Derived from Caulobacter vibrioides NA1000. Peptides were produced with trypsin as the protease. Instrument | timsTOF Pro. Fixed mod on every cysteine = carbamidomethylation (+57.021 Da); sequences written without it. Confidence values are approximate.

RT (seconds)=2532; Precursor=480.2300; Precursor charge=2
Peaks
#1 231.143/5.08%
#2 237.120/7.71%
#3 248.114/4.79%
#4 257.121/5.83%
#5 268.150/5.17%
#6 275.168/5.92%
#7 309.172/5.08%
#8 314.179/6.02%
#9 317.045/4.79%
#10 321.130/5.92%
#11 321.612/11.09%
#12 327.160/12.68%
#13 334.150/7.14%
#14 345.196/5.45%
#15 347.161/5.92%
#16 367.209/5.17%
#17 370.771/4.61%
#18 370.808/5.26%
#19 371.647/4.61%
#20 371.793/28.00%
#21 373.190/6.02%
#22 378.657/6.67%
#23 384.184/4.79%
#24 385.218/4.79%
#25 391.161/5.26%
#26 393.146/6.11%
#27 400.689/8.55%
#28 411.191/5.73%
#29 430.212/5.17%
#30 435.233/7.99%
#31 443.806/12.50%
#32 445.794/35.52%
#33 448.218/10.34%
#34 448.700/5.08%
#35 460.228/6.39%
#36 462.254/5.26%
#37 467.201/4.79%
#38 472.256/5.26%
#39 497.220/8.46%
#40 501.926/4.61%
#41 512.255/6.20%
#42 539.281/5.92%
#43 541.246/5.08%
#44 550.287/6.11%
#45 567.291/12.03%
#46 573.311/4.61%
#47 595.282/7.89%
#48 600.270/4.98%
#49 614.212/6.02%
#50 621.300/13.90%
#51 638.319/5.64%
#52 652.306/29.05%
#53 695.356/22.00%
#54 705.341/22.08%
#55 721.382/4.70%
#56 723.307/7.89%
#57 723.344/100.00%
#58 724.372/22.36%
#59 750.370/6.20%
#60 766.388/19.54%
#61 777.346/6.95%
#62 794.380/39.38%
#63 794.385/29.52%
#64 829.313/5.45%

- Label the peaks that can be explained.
  - y2, 237.120
- y5, 512.255
- b4, 448.218
- b5, 595.282
- b6, 652.306
- b7, 723.344
- b8, 794.385
- b4-H2O, 430.212
- b7-H2O, 705.341
- b8-NH3, 777.346
- a5, 567.291
- a8, 766.388

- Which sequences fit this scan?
  KGDFFGAAF
Match probability: 90%
Not ruled out: none found

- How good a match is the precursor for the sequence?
  Theoretical m/z 480.2347; mass error -9.8 ppm.

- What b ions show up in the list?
  b4, b5, b6, b7 and b8.

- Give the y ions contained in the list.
  y2 and y5.